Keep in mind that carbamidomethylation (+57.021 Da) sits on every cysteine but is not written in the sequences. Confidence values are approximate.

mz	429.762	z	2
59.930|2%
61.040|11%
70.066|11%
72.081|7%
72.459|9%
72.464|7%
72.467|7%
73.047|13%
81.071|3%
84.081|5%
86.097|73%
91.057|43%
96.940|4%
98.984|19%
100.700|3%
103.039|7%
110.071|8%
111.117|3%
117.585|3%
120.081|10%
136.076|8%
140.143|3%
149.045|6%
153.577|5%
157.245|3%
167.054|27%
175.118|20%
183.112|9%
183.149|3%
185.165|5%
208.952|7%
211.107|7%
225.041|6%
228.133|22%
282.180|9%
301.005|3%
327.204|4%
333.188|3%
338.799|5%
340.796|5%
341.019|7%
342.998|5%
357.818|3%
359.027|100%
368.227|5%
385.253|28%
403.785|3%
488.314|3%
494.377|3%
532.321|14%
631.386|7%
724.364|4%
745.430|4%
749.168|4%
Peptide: LNVFPIR - 50% / LNVFPLR - 50%
Peak annotations, assuming the first: {"Imm-L/I": 86.097, "y3+": 385.253, "b2+": 228.133, "y1+": 175.118, "y4+": 532.321, "Imm-P": 70.066, "Imm-F": 120.081, "Imm-V": 72.081, "y5+": 631.386, "b2-NH3+": 211.107, "y3-NH3+": 368.227, "y6+": 745.430, "b3+": 327.204}

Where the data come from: organism=Nitrospira moscoviensis. Sample conditions: run type: fraction series; strain: M-1; genome: NZ_CP011801.1; material: cells; medium: NOB mineral salts medium with nitrite; setting: membrane bioreactor, steady state; extract: soluble protein fraction, high pH reversed-phase fractionated; fraction: high pH fraction 7. Digestion was done with trypsin. Acquired on Q Exactive.